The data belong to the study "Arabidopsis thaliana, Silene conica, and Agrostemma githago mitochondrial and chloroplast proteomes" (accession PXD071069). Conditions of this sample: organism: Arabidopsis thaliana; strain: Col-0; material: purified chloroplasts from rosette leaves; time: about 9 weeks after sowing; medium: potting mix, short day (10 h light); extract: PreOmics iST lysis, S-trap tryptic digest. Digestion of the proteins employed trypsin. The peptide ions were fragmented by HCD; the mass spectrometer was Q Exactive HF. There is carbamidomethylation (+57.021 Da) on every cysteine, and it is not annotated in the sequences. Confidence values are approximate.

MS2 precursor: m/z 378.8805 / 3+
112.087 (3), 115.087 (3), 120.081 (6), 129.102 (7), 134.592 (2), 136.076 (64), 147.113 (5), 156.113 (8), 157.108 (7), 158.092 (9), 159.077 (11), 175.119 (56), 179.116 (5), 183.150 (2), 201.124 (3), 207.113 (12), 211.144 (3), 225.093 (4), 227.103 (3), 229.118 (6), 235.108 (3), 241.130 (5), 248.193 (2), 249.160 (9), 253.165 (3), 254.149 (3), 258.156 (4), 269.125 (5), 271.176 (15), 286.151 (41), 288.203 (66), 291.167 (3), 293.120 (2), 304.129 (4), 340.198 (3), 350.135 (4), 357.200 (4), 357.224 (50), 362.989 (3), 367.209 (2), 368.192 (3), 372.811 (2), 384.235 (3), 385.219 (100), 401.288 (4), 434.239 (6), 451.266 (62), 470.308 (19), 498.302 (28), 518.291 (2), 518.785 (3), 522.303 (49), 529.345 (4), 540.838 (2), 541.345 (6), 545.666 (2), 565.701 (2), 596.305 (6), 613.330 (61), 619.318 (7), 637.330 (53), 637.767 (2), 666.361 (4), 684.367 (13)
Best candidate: REVLDAYLR
Certainty: almost certain, 99%
Modified residues: none | Calculated monoisotopic mass: 1133.6193 Da | Error: +0.3 ppm | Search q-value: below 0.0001 | Measured neutral mass: 1133.620 Da
Annotated peaks: immonium R-NH3 (112.087), immonium Y (136.076), y1-H2O (157.108), y1-NH3 (158.092), y1 (175.119), internal-EV-CO (201.124), internal-AY-CO (207.113), internal-EV (229.118), internal-AY (235.108), a2 (258.156), b2-NH3 (269.125), y2-NH3 (271.176), b2 (286.151), y2 (288.203), internal-DAY (350.135), a3 (357.224), b3-H2O (367.209), b3-NH3 (368.192), b3 (385.219), y3-NH3 (434.239), y3 (451.266), a4 (470.308), b4 (498.302), y4 (522.303), b5-NH3 (596.305), b5 (613.330), y5-H2O (619.318), y5 (637.330), b6-H2O (666.361), b6 (684.367)